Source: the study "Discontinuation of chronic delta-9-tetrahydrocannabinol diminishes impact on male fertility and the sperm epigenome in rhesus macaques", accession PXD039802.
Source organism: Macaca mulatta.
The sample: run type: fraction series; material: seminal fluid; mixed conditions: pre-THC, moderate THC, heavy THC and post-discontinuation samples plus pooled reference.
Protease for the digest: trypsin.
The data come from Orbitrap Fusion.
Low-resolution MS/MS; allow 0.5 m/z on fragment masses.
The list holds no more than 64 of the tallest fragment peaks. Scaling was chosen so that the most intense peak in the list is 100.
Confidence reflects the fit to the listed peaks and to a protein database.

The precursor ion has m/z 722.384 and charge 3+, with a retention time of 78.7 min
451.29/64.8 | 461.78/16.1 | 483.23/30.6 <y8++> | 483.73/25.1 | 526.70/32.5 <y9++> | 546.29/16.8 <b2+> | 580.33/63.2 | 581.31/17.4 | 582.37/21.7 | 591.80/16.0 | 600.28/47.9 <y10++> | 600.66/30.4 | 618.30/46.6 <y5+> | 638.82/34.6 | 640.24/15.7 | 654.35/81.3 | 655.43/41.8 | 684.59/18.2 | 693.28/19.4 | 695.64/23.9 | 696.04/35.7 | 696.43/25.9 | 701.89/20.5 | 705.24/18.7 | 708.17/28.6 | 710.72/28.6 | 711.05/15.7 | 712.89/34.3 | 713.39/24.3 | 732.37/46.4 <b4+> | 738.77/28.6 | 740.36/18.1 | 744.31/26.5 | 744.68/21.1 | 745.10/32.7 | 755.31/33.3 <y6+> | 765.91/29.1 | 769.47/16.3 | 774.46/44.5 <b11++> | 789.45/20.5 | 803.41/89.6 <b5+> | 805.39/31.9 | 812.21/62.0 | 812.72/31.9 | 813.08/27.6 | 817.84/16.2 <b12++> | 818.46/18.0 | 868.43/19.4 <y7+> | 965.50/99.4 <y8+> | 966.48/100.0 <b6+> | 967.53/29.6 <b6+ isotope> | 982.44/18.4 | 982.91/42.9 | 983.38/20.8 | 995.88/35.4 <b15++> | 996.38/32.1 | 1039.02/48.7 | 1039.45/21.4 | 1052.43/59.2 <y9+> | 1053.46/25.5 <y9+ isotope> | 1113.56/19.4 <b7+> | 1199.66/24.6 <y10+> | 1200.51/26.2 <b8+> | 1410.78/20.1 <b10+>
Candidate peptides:
1. (+304.21)-IQADAYFSPIHSQLDR [99%]
PTMs: a TMTpro tag on the N-terminus
Calculated monoisotopic mass: 2164.1238 Da
Explained intensity: 40%
Backbone bonds with an ion: 11 of 15
Precursor neutral mass: 2164.130 Da
Order not shown by the fragments: I1-Q2, A3-D4, Q13-D15